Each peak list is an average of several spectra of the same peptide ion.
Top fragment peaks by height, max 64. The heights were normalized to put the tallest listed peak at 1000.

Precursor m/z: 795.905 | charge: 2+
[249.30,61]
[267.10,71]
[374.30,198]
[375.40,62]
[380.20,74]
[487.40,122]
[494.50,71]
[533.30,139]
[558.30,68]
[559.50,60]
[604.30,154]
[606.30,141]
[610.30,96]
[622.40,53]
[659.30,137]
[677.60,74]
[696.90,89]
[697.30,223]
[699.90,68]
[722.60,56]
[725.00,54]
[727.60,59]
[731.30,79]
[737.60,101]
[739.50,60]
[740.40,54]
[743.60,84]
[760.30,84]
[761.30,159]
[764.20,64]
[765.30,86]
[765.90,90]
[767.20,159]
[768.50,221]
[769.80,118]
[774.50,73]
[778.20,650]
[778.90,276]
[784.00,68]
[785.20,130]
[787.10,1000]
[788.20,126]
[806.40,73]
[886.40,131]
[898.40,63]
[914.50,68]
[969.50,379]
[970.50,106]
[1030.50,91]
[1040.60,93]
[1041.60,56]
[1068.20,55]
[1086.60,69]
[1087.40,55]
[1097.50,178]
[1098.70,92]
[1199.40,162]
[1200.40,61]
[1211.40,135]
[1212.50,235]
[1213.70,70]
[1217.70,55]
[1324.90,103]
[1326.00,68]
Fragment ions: 267.10 b2, 374.30 y3, 375.40 y3 iso1, 380.20 b3, 487.40 y4, 533.30 b5-H2O, 558.30 y5, 604.30 b6-H2O, 606.30 y11 2+, 622.40 b6, 659.30 y6, 731.30 y13 2+, 767.20 b7-H2O, 785.20 b7, 787.10 precursor-H2O 2+, 806.40 y7, 914.50 b8-H2O, 969.50 y8, 970.50 y8 iso1, 1040.60 y9, 1041.60 y9 iso1, 1086.60 b10-H2O, 1097.50 y10, 1098.70 y10 iso1, 1199.40 b11-H2O, 1211.40 y11, 1217.70 b11, 1324.90 y12, 1326.00 y12 iso1
Candidates, best first:
- EHLNGAYFTAIAQR (99%)
Modifications: none; Calculated mass: 1589.7950 Da; Bonds covered: 11 of 13; From protein: Uncharacterized oxidoreductase C736.13 (SPCC736.13, O74959); Position in protein: 293-306; Organism: Schizosaccharomyces pombe; Order not shown by the fragments: A12-R14

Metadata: Sample species: Schizosaccharomyces pombe. Acquired with CID fragmentation. The fragment scans are low resolution (about ±0.5 m/z).